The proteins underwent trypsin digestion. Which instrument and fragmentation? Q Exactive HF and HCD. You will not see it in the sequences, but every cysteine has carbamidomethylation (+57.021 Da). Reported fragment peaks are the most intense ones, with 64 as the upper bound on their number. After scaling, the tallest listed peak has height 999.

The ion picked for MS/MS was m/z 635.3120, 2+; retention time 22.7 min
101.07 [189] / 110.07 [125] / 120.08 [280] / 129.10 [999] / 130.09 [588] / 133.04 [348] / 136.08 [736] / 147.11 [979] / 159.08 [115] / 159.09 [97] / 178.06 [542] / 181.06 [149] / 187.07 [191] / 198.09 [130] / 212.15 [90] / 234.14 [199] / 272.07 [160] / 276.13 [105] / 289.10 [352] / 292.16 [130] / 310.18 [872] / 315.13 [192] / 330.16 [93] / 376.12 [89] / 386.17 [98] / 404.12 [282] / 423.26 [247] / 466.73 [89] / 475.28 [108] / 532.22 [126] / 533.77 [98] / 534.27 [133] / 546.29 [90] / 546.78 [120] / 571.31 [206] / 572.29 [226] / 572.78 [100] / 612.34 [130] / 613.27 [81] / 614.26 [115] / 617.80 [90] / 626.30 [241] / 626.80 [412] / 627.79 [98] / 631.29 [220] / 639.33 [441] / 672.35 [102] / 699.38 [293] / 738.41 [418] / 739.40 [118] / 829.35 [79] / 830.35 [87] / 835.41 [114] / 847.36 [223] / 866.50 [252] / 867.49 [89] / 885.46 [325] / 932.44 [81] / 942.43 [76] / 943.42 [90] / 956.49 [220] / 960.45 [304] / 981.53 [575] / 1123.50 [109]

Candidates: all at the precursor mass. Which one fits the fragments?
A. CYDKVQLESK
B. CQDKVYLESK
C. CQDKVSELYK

The answer is CQDKVSELYK, option C. Matched b and y ions: 3 for A, 11 for B and 14 for C.

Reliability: very strong, 99%
Annotated peaks: imm. Q = 101.07, y1-H2O = 129.10, y1-NH3 = 130.09, a1 = 133.04, imm. Y = 136.08, y1 = 147.11, b2-NH3 = 272.07, b2 = 289.10, y2-H2O = 292.16, y2 = 310.18, internal SEL = 330.16, b3 = 404.12, y3 = 423.26, b4 = 532.22, y9-H2O(2+) = 546.29, y9-NH3(2+) = 546.78, b5-H2O = 613.27, b5-NH3 = 614.26, p-H2O(2+) = 626.30, p-NH3(2+) = 626.80, b5 = 631.29, y5 = 639.33, y6 = 738.41, b7-H2O = 829.35, b7 = 847.36, y7 = 866.50, a8 = 932.44, b8-H2O = 942.43, b8-NH3 = 943.42, b8 = 960.45, y8 = 981.53, b9 = 1123.50